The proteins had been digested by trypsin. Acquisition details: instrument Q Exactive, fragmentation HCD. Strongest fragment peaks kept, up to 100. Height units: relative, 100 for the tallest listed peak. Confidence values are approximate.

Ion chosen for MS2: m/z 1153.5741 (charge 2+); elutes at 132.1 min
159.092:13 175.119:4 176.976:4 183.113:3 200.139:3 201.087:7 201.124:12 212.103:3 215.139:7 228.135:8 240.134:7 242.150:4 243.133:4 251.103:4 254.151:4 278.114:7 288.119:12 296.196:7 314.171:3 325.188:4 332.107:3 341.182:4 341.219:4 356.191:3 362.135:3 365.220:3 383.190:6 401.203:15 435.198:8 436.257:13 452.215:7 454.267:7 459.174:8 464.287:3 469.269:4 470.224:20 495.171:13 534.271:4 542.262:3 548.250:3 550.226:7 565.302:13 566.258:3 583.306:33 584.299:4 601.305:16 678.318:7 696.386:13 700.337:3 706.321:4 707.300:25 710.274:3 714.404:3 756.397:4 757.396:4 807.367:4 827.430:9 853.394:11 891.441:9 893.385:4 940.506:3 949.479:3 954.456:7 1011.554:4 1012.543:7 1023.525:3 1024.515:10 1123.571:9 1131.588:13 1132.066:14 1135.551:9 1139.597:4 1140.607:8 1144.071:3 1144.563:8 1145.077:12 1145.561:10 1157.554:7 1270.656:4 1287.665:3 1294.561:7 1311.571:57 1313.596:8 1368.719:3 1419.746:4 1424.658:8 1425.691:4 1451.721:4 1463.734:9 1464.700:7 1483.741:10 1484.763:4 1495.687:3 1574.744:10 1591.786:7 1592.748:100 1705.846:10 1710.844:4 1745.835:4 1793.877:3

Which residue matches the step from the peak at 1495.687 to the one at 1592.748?
Subtraction gives 97.061, which matches the residue mass of proline (P) (97.053).

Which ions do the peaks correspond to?
534.271 -> y4, 706.321 -> y6, 853.394 -> y7, 1311.571 -> y11, 1424.658 -> y12, 1495.687 -> y13, 1592.748 -> y14, 1705.846 -> y15, 201.124 -> b2, 401.203 -> b4, 714.404 -> b7, 1574.744 -> y14-H2O, 183.113 -> b2-H2O, 254.151 -> b3-H2O, 383.190 -> b4-H2O, 583.306 -> b6-H2O, 1144.563 -> prec-H2O^2, 288.119 -> SAE internal, 314.171 -> AEL internal

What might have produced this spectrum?
LSAELSLPALPEMTFGDNC[+57.0215]LK, probability 99%

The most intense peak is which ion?
m/z 1592.748 corresponds to y14, i.e. the last 14 residues (PALPEMTFGDNCLK), charge 1+.

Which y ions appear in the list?
y4, y6, y7, y11, y12, y13, y14 and y15.

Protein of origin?
TIP41-like protein (NEMVEDRAFT_v1g232080, A7RPF4), residues 30 to 50.

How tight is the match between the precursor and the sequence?
The calculated m/z comes out at 1153.5740, for an error of +0.1 ppm.